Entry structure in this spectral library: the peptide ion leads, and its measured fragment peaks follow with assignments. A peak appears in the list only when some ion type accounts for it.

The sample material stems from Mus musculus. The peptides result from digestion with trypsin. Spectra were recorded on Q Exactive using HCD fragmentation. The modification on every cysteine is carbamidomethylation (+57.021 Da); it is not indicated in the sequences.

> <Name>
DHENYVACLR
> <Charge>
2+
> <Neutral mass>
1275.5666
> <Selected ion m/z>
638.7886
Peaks
136.076 (100) Imm-Y
175.119 (22) y1
225.099 (19) a2
235.082 (11) b2-H2O
253.093 (72) b2
364.123 (8) b3-H2O
382.137 (16) b3
431.204 (7) y3-NH3
519.274 (13) y4
618.338 (18) y5
781.405 (17) y6
895.444 (41) y7
1007.463 (6) y8-NH3
1024.489 (43) y8
Estimated confidence: 0.99

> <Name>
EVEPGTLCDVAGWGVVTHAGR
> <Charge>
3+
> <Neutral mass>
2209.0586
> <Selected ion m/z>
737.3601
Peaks
155.081 (14) int. PG
159.091 (45) Imm-W
175.119 (10) y1
201.123 (100) a2
211.107 (25) b2-H2O
220.622 (10) y4++
229.118 (30) b2
232.140 (11) y2
238.118 (22) int. PGT-H2O
244.108 (9) int. GW
256.129 (29) int. PGT
276.065 (20) int. CD
303.178 (23) y3
320.680 (8) y6++
375.135 (13) int. CDV
389.148 (10) int. LCD
440.237 (34) y4
541.284 (65) y5
640.353 (69) y6
644.270 (33) int. PGTLCD
739.421 (19) y7
796.443 (100) y8
926.965 (8) y18++
982.528 (24) y9
1039.543 (78) y10
1110.581 (72) y11
1209.652 (30) y12
1324.681 (19) y13
1484.704 (20) y14
Estimated confidence: 0.99

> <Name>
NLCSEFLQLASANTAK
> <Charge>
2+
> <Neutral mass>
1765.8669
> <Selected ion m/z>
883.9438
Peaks
120.081 (38) Imm-F
129.102 (9) y1-H2O
133.043 (41) Imm-C(cam)
147.113 (10) y1
200.139 (100) a2
201.123 (8) y2-NH3
228.135 (38) b2
242.148 (15) int. LQ
248.070 (8) int. CS
319.198 (11) y3
359.100 (17) int. CSE-H2O
364.151 (6) int. SEF
377.113 (22) int. CSE
388.164 (33) b3
389.219 (10) int. FLQ
433.241 (24) y4
504.278 (9) y5
591.312 (44) y6
662.342 (51) y7
775.425 (51) y8
886.466 (28) y9-NH3
903.491 (28) y9
1016.576 (25) y10
1163.639 (23) y11
1292.672 (9) y12
1379.716 (9) y13
Estimated confidence: 0.99

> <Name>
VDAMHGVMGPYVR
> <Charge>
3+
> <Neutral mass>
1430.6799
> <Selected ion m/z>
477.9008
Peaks
127.087 (7) int. GP-CO
136.076 (34) Imm-Y
155.082 (6) int. GP
175.119 (33) y1
187.108 (10) a2
195.088 (21) int. HG
215.104 (9) b2
269.106 (6) int. MH
274.187 (4) y2
294.156 (9) int. HGV
318.145 (7) int. GPY
437.250 (14) y3
455.170 (4) int. DAMH
508.262 (18) y9++
517.280 (6) y4-NH3
534.302 (15) y4
574.300 (8) y5-NH3
583.266 (7) a6
591.325 (37) y5
611.258 (17) b6
722.367 (33) y6
821.437 (16) y7
878.456 (100) y8
1015.508 (13) y9
Estimated confidence: 0.99

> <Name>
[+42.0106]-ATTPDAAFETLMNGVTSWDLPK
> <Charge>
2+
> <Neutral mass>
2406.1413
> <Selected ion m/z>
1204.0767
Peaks
129.102 (15) y1-H2O
147.113 (18) y1
157.097 (12) int. GV
185.092 (10) int. PD-CO
197.092 (36) b2-H2O
213.087 (29) int. PD
226.155 (18) y2-H2O
244.165 (100) y2
284.124 (80) int. PDA
298.139 (55) b3-H2O
316.150 (25) b3
355.161 (58) int. PDAA
357.249 (21) y3
389.145 (10) int. SWD
472.276 (19) y4
474.234 (12) int. VTSW
490.193 (15) int. TSWD
502.228 (16) int. SWDL
528.229 (12) b5
599.268 (37) b6
631.271 (18) int. PDAAFE
652.293 (11) b7-H2O
658.357 (17) y5
670.303 (35) b7
745.387 (19) y6
846.435 (27) y7
1002.526 (18) y9
1116.567 (19) y10
1247.609 (23) y11
1360.688 (10) y12
1461.745 (11) y13
Estimated confidence: 0.99

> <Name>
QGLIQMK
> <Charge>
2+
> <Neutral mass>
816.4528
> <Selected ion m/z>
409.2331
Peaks
129.102 (100) y1-H2O
130.086 (68) y1-NH3
147.113 (97) y1
158.092 (20) a2
168.077 (27) b2-H2O
278.153 (62) y2
281.161 (24) b3-H2O
388.201 (34) y3-H2O
389.184 (50) y3-NH3
394.245 (28) b4-H2O
400.229 (18) precursor-H2O++
406.212 (22) y3
519.299 (39) y4
522.304 (33) b5-H2O
Estimated confidence: 0.99